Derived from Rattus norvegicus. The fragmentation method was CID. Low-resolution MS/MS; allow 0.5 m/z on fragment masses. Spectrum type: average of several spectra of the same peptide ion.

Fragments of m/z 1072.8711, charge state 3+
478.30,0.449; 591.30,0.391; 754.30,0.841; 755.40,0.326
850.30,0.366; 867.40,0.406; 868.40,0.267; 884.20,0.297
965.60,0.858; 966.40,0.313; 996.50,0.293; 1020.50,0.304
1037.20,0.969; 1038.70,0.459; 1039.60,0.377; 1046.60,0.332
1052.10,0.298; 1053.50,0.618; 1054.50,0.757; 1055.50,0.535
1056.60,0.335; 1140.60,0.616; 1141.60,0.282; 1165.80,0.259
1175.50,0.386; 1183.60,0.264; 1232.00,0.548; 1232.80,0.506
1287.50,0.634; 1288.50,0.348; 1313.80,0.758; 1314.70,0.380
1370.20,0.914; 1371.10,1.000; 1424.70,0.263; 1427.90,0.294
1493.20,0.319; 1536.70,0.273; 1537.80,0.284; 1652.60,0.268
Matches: {"LVGIGPEALGLQEFLDGGYFSGELYLDESK": "90%"}
Modified residues: none
Calculated mass: 3215.5914 Da
Explained intensity: 58%
Bonds covered: 14 of 29
Taxon: Rattus norvegicus
Stretches of unproven order: L1-L11, Q12-F14, E28-K30
Identified fragments:
y_4 478.30
y_5 591.30
y_6 754.30
y_6 isotope 755.40
y_7 867.40
y_7 isotope 868.40
b_18++ 884.20
b_19++ 965.60
y_8 996.50
b_11 1020.50
y_9 1053.50
y_10 1140.60
y_10 isotope 1141.60
b_23++ 1175.50
b_24++ 1232.00
y_11 1287.50
y_11 isotope 1288.50
b_25++ 1313.80
b_26++ 1370.20
b_14 1424.70
b_27++ 1427.90
b_15 1537.80
b_16 1652.60